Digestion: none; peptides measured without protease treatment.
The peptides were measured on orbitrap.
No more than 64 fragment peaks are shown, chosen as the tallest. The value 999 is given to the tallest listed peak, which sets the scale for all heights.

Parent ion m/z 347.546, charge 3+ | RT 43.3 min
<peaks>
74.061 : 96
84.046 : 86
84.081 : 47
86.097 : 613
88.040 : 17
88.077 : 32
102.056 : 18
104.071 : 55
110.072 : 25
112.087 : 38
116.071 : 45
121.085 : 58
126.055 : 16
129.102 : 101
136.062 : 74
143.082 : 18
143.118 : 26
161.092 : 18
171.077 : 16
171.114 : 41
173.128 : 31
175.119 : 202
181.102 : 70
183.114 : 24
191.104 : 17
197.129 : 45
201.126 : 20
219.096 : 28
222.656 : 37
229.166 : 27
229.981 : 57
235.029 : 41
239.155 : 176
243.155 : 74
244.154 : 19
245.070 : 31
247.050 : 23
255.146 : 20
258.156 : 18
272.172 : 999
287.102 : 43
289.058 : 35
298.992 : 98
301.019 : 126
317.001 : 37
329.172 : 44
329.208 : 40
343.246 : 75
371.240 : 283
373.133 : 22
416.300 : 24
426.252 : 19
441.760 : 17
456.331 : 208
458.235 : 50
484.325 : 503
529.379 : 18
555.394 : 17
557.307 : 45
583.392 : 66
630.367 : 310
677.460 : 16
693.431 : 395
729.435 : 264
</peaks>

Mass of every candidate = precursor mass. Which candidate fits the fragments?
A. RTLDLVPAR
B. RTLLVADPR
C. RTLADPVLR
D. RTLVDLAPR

Answer: B
For the b and y ions, the match counts are 3 for A, 8 for B, 5 for C and 4 for D.

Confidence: very strong, 98%
Marked peaks:
- 272.17: y2
- 86.10: Imm-L/I
- 484.33: b4
- 371.24: b3
- 456.33: a4
- 175.12: y1
- 74.06: Imm-T
- 343.25: a3
- 583.39: b5
- 458.24: y4
- 557.31: y5
- 171.11: VA internal
- 112.09: Imm-R-NH3
- 143.12: VA-CO internal
- 255.15: y2-NH3
- 258.16: b2
- 555.39: a5
- 88.04: Imm-D